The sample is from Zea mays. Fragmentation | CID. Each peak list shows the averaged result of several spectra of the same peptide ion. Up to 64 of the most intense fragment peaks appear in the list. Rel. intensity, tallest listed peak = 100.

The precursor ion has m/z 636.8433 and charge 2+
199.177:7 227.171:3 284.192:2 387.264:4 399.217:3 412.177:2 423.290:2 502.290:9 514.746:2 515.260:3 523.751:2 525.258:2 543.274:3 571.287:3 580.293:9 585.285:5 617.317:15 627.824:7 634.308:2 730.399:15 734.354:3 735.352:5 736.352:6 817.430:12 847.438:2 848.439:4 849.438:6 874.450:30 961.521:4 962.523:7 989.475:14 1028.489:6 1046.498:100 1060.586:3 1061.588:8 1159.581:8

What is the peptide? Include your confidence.
* LIGDGSLDDLVR: 0.99

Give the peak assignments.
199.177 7 a2
227.171 3 b2
284.192 2 b3
387.264 4 y3
399.217 3 b4
412.177 2 ?
423.290 2 ?
502.290 9 y4
514.746 2 y10-H2O^2
515.260 3 ?
523.751 2 y10^2
525.258 2 b6-H2O
543.274 3 b6
571.287 3 y11-H2O^2
580.293 9 y11^2
585.285 5 ?
617.317 15 y5
627.824 7 precursor-H2O^2
634.308 2 ?
730.399 15 y6
734.354 3 ?
735.352 5 ?
736.352 6 ?
817.430 12 y7
847.438 2 ?
848.439 4 ?
849.438 6 ?
874.450 30 y8
961.521 4 ?
962.523 7 ?
989.475 14 y9
1028.489 6 y10-H2O
1046.498 100 y10
1060.586 3 ?
1061.588 8 ?
1159.581 8 y11

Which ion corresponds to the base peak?
It is y10 at m/z 1046.498: the last 10 residues (GDGSLDDLVR), charge 1+.

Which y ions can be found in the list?
y3, y4, y5, y6, y7, y8, y9, y10 and y11.

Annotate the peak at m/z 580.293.
The peak at m/z 580.293 comes from y11^2, that is, the last 11 residues (IGDGSLDDLVR), charge 2+.